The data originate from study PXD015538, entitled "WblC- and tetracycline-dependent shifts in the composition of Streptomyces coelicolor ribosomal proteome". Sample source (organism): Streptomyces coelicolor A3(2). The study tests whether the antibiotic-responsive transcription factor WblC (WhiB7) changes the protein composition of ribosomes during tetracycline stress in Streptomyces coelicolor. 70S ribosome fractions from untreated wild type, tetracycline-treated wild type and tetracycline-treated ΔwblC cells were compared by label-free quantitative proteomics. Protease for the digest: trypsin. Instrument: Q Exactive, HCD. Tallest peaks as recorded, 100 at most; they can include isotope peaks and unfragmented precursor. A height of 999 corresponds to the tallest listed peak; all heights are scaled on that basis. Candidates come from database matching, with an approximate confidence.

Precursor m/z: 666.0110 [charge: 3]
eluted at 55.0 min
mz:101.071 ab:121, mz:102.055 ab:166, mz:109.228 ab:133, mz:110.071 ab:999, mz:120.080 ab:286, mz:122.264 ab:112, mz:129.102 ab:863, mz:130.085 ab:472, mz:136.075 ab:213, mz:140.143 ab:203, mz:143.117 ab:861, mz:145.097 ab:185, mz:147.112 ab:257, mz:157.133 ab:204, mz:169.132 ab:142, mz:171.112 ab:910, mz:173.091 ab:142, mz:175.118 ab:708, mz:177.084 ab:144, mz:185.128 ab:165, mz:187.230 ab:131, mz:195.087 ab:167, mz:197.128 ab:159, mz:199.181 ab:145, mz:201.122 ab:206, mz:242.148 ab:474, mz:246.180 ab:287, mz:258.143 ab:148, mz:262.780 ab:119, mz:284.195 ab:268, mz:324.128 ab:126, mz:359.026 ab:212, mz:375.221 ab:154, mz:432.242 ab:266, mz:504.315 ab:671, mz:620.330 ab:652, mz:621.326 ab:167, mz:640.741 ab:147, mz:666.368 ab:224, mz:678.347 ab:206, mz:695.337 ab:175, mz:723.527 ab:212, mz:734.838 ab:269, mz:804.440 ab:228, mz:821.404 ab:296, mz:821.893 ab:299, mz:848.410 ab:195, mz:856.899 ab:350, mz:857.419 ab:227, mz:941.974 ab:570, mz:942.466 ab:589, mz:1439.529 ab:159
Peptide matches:
1. IGLATADDIRQWSHGEVK (secure, 99%)
Elemental formula: C87H138N26O28
Calculated mass: 1995.0174 Da
Mass error: -3.1 ppm
Bonds covered: 9 of 17
From protein: DNA-directed RNA polymerase subunit beta' (rpoC, Q8CJT1)
Taxon: Streptomyces coelicolor
Observed mass: 1995.011 Da
Residues the ladder does not order: T5-D8, I9-H14
Fragment matches:
- 101.071: imm Q
- 102.055: imm E
- 110.071: imm H
- 129.102: y1-H2O
- 130.085: y1-NH3
- 143.117: a2
- 145.097: int. AT-CO
- 147.112: y1
- 157.133: int. LA-CO
- 171.112: b2
- 173.091: int. AT
- 185.128: int. LA
- 195.087: int. HG
- 242.148: int. GLA
- 246.180: y2
- 284.195: b3
- 324.128: int. HGE
- 375.221: y3
- 432.242: y4
- 620.330: y10++
- 821.404: y14++
- 848.410: y15-NH3++
- 941.974: y17++